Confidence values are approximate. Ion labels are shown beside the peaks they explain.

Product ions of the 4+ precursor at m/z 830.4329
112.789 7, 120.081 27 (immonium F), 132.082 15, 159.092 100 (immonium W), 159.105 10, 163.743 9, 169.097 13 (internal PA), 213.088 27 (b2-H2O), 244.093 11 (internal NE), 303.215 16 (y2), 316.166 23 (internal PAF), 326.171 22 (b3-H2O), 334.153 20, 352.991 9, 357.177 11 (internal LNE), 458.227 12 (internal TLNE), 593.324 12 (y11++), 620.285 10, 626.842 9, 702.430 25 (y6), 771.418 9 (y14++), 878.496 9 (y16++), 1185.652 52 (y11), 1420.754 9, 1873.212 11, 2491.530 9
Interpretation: ETLPDYMIPAFWVTLNELPVTAN(+0.98)GKVDRK - 55%
Precursor neutral mass: 3317.702 Da

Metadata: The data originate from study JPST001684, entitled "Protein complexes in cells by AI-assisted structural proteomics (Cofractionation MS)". This sample is of Bacillus subtilis subsp. subtilis str. 168 origin. Recorded for this sample: strain: 168. Proteins were proteolysed with trypsin. Recorded on Q Exactive.